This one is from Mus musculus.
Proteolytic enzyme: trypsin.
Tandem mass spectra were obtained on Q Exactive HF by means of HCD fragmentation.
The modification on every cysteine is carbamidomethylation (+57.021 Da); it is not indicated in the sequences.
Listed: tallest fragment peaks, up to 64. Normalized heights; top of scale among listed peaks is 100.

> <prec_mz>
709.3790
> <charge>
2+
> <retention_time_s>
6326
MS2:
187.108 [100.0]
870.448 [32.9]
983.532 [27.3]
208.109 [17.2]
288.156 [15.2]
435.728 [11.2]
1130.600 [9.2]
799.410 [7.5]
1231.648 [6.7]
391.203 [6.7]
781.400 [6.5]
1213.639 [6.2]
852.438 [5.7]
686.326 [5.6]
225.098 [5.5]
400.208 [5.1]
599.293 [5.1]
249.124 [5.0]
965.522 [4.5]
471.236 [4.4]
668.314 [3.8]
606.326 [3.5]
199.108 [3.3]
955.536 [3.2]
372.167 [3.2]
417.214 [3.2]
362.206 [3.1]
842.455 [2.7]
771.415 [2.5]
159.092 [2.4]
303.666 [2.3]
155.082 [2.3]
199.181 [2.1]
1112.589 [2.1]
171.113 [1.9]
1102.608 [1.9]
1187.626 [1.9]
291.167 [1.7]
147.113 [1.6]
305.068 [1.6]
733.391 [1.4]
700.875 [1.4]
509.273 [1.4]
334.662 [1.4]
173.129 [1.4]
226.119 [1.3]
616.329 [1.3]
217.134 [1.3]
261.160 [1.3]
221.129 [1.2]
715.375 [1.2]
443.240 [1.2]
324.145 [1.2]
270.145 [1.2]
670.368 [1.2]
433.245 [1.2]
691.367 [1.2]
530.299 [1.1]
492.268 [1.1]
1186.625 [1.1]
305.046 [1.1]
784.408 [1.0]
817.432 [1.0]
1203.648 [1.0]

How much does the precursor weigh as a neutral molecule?
Take the m/z, subtract 1.00728, multiply what remains by 2, and you get 1416.743 Da.

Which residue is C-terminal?
That is alanine (A).

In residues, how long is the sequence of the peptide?
Residue count: 13.

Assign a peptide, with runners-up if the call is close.
HSFVQSLALFTPA
Match probability: 0.99

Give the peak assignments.
187.108 is y2; 288.156 is y3; 225.098 is b2; 372.167 is b3; 471.236 is b4; 599.293 is b5; 686.326 is b6; 799.410 is b7; 400.208 is b7^2; 870.448 is b8; 435.728 is b8^2; 983.532 is b9; 492.268 is b9^2; 1130.600 is b10; 1231.648 is b11; 616.329 is b11^2; 270.145 is y3-18; 417.214 is y4-18; 530.299 is y5-18; 668.314 is b6-18; 334.662 is b6-18^2; 781.400 is b7-18; 391.203 is b7-18^2; 852.438 is b8-18; 965.522 is b9-18; 1112.589 is b10-18; 1213.639 is b11-18; 443.240 is a4; 771.415 is a7; 842.455 is a8; 955.536 is a9; 1102.608 is a10; 1203.648 is a11; 171.113 is internal TP-28; 199.108 is internal TP; 221.129 is internal FT-28; 249.124 is internal FT; 261.160 is internal LF; 362.206 is internal LFT; 433.245 is internal ALFT

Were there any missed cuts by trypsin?
Zero.

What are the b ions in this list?
b2, b3, b4, b5, b6, b7, b8, b9, b10 and b11.

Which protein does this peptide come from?
Angiotensinogen (Agt, P11859), residues 211 to 223.

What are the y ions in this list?
y2 and y3.